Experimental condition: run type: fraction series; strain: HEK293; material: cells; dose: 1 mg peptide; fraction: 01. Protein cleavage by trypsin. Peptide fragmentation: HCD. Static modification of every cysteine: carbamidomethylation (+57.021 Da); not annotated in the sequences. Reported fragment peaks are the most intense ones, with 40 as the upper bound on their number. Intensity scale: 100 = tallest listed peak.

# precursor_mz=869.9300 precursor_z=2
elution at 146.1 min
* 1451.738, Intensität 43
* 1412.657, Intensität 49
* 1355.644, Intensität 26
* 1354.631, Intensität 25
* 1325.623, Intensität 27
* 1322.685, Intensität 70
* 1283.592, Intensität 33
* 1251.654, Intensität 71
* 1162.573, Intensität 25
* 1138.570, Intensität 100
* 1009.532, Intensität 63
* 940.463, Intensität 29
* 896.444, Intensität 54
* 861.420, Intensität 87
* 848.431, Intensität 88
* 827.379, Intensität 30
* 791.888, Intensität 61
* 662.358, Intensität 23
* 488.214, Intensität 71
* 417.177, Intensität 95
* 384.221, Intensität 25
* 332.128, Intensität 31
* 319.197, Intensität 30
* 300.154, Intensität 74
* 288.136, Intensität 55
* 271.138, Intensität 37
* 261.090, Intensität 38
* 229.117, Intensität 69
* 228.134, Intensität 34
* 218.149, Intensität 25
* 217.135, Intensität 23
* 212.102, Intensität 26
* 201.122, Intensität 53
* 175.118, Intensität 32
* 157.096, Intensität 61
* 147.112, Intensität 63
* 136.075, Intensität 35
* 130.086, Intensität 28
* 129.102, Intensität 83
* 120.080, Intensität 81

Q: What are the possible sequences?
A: [Carbamyl]-IMEAIELYREETAK (confidence 99%)

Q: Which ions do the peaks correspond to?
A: 129.10 = a1, 130.09 = y1-NH3, 136.08 = imm(Y), 147.11 = y1, 157.10 = b1, 201.12 = y2-NH3, 218.15 = y2, 261.09 = internal-ME, 288.14 = b2, 319.20 = y3, 332.13 = internal-MEA, 417.18 = b3, 488.21 = b4, 791.89 = y13++, 861.42 = precursor-NH3++, 896.44 = y7, 1009.53 = y8, 1138.57 = y9, 1251.65 = y10, 1322.69 = y11, 1451.74 = y12

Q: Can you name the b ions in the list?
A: b1, b2, b3 and b4.

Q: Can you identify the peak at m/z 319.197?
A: Identity of m/z 319.197: y3 - the last 3 residues (TAK), charge 1+.

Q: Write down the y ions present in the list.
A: y1, y2, y3, y7, y8, y9, y10, y11, y12 and y13.